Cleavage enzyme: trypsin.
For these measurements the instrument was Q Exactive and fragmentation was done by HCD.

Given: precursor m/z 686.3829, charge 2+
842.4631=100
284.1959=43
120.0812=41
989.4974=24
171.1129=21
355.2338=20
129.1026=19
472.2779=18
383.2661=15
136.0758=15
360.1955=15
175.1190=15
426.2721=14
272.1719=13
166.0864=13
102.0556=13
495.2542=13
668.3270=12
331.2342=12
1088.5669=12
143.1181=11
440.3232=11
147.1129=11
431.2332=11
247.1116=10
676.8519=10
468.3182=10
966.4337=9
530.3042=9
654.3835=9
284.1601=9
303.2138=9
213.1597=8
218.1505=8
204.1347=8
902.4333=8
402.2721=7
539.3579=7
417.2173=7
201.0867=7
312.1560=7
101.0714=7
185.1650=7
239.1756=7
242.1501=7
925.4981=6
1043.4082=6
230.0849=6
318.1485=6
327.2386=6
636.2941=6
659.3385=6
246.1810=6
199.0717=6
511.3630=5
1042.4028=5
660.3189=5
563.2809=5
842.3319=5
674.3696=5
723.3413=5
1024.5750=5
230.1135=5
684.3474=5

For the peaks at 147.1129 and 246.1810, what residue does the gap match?
Between the peaks lies a gap of 99.0681, matching valine (V), for which the residue mass is 99.0684.

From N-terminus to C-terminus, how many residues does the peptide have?
A total of 13 residues.

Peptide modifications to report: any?
The answer is yes: oxidation on M5.

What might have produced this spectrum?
{"AVIVM[Oxidation]PATTPEVK": 0.99}

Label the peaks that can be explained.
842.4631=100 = y8
284.1959=43 = b3
120.0812=41 = ?
989.4974=24 = y9
171.1129=21 = b2
355.2338=20 = ?
129.1026=19 = y1-H2O
472.2779=18 = y4
383.2661=15 = b4
136.0758=15 = ?
360.1955=15 = int IVM[Oxidation]
175.1190=15 = ?
426.2721=14 = ?
272.1719=13 = ?
166.0864=13 = ?
102.0556=13 = Imm-E
495.2542=13 = y9++
668.3270=12 = ?
331.2342=12 = ?
1088.5669=12 = y10
143.1181=11 = a2
440.3232=11 = ?
147.1129=11 = y1
431.2332=11 = ?
247.1116=10 = ?
676.8519=10 = ?
468.3182=10 = ?
966.4337=9 = ?
530.3042=9 = b5
654.3835=9 = parent-CH4SO++
284.1601=9 = ?
303.2138=9 = ?
213.1597=8 = ?
218.1505=8 = ?
204.1347=8 = ?
902.4333=8 = ?
402.2721=7 = ?
539.3579=7 = ?
417.2173=7 = ?
201.0867=7 = ?
312.1560=7 = ?
101.0714=7 = ?
185.1650=7 = ?
239.1756=7 = ?
242.1501=7 = ?
925.4981=6 = y9-CH4SO
1043.4082=6 = ?
230.0849=6 = ?
318.1485=6 = ?
327.2386=6 = ?
636.2941=6 = ?
659.3385=6 = ?
246.1810=6 = y2
199.0717=6 = ?
511.3630=5 = ?
1042.4028=5 = ?
660.3189=5 = ?
563.2809=5 = ?
842.3319=5 = ?
674.3696=5 = y6
723.3413=5 = ?
1024.5750=5 = y10-CH4SO
230.1135=5 = ?
684.3474=5 = ?

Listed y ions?
y1, y2, y4, y6, y8, y9 and y10.

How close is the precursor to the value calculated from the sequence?
The error is +2.4 ppm relative to the theoretical m/z of 686.3812.